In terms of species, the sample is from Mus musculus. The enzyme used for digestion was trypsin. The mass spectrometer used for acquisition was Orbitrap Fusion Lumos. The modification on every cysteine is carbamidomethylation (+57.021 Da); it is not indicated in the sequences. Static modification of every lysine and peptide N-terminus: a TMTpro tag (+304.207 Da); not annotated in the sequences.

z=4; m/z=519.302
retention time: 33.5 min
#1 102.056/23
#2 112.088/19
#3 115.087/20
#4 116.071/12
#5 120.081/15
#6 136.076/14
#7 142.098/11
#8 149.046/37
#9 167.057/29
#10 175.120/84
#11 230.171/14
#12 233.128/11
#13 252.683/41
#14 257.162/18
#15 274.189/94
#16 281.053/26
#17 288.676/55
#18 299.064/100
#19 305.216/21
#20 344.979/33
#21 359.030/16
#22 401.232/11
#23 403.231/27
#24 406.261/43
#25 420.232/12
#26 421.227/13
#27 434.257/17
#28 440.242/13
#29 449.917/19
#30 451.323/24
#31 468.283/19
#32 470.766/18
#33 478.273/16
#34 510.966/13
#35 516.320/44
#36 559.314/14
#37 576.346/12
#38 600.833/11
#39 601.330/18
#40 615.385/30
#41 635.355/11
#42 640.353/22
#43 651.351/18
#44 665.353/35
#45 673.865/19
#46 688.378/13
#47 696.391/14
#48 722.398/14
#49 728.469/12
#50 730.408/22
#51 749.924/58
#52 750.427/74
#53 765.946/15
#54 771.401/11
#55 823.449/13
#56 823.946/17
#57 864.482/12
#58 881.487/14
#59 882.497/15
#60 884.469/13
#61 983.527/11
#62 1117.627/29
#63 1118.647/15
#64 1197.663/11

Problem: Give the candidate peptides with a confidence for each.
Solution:
* RDPQRPYELVIEVR 0.99

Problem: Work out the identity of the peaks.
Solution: 102.06 is immonium E, 112.09 is immonium R-NH3, 136.08 is immonium Y, 175.12 is y1, 257.16 is y2-NH3, 274.19 is y2, 288.68 is b2(2+), 305.22 is tag ion, 401.23 is b4(2+), 403.23 is y3, 470.77 is b5-NH3(2+), 516.32 is y4, 559.31 is y9(2+), 576.35 is b2, 600.83 is b7-NH3(2+), 615.39 is y5, 665.35 is b8-NH3(2+), 673.87 is b8(2+), 728.47 is y6, 730.41 is b9(2+), 749.92 is y12(2+), 750.43 is y12(2+) M+1, 1117.63 is y9

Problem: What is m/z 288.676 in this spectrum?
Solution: Peak at m/z 288.676, assigned b2(2+): the first 2 residues (RD), charge 2+.

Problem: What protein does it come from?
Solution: MKIAA1400 protein (Pcdh10, Q80TE2), residues 706 to 719.

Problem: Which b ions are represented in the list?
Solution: b2, b4, b8 and b9.

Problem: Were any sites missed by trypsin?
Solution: Number missed: 1, directly after R1.